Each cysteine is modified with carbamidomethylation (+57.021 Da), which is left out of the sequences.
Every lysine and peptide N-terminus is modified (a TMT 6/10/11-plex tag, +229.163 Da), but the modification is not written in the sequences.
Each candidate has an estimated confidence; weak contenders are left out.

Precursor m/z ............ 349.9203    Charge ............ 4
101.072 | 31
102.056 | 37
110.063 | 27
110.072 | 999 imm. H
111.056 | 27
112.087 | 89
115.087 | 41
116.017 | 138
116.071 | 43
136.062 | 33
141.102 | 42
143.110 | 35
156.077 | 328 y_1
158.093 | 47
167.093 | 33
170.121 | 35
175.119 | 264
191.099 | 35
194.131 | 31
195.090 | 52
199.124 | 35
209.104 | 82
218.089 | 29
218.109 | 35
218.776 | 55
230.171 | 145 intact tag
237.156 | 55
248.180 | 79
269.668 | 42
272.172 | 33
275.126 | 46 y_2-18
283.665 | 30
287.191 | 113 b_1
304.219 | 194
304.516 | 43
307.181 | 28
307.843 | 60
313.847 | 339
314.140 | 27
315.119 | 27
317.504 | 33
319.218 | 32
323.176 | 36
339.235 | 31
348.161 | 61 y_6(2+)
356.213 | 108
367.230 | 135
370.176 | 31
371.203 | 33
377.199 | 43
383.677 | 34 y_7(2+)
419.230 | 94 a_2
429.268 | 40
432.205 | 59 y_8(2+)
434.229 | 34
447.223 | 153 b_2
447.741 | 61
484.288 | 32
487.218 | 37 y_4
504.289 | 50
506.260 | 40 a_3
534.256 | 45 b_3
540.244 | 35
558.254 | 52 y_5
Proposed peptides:
* GCSPAHAHGHH | near certain
Chemical formula: C55[13C]4H86N21[15N]O16S
Precursor error: +7.4 ppm
Explained intensity: 43%
Backbone bonds with an ion: 8 of 10
Observed mass: 1395.652 Da
Residues whose order the peaks leave open: H8-H10

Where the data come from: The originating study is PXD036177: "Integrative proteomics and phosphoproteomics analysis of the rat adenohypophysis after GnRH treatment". The origin of the sample is Rattus norvegicus. Sample conditions: material: adenohypophysis; multiplexed conditions: negative control and GnRH (gonadorelin) treated. The protease used was trypsin. MS2 spectra: HCD, acquired on Q Exactive HF.